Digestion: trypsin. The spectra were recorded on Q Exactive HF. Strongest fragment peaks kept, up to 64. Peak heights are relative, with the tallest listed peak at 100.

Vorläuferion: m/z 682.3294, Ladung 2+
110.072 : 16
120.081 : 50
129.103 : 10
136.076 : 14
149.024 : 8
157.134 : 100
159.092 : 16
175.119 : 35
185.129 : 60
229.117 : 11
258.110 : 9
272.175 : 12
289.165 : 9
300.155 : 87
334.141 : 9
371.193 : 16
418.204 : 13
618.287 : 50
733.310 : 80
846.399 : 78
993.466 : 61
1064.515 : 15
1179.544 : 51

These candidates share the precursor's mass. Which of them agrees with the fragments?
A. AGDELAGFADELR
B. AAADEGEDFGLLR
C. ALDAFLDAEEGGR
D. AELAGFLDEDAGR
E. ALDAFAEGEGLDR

The answer is C, ALDAFLDAEEGGR. Matched ions (b and y): 2 for A, 1 for B, 12 for C, 2 for D and 8 for E.

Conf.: almost certain, 99%
Assigned peaks: 157.13: a2 | 300.16: b3 | 733.31: y7 | 846.40: y8 | 993.47: y9 | 185.13: b2 | 1179.54: y11 | 618.29: y6 | 120.08: immonium F | 175.12: y1 | 371.19: b4 | 1064.52: y10 | 418.20: y4 | 229.12: internal LD | 334.14: internal DAF | 289.17: y3